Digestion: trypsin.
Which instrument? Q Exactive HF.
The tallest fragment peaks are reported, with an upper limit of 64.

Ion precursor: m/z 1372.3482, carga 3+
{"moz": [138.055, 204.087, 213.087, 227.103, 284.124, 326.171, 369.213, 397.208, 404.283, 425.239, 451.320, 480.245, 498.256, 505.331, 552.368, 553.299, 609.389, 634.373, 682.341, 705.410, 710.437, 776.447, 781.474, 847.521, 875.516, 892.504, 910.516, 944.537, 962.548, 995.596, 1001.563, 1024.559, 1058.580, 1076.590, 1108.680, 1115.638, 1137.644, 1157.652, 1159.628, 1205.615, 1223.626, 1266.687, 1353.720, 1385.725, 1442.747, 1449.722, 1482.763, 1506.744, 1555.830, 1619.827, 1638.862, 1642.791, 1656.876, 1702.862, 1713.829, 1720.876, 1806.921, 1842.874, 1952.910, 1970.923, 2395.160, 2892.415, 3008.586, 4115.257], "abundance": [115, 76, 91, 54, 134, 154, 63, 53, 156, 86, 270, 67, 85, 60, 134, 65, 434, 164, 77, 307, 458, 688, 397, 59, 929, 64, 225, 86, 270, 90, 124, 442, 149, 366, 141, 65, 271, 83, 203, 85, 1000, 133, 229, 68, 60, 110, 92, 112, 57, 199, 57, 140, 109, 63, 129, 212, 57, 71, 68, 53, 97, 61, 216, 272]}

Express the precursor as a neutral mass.
4114.023 Da, where the mass equals 3 times (m/z − 1.00728).

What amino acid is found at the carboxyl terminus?
That is lysine (K).

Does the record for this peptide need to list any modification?
Yes, it bears a TMTpro tag on the N-terminus, oxidation on M9, carbamidomethylation on C22 and a TMTpro tag on K33.

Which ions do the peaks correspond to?
ion	m/z
y1	451.320
y2	552.368
y3	609.389
y4	710.437
y5	781.474
y6	910.516
y7	1024.559
y8	1137.644
y9	1266.687
y10	1353.720
y11	1482.763
y12	1642.791
y13	1713.829
y14	1842.874
y15	1970.923
y19	2395.160
y24	2892.415
b1	404.283
b2	505.331
b3	634.373
b4	705.410
b5	776.447
b6	875.516
b7	962.548
b8	1076.590
b9	1223.626
b11	1449.722
b12	1506.744
b13	1619.827
b14	1720.876
y6-18	892.504
y15-18	1952.910
b7-18	944.537
b8-18	1058.580
b9-64	1159.628
b9-18	1205.615
b11-64	1385.725
b12-64	1442.747
b13-64	1555.830
b14-64	1656.876
b14-18	1702.862
a6	847.521
int(PD)	213.087
int(PE)	227.103
int(PEG)	284.124
int(PDL)	326.171
int(GLTP)	369.213
int(PEGL)	397.208
int(PDLV)	425.239
int(PEGLT)	498.256
int(PDLVQ)	553.299
int(PDLVQE)	682.341

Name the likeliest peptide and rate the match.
{"(tmtpro)-VTEAAVSNM(ox)PEGLTPDLVQEAC(cam)ESELNEATGTK(tmtpro)": "99%"}

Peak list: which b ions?
b1, b2, b3, b4, b5, b6, b7, b8, b9, b11, b12, b13 and b14.

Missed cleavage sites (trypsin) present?
It has none.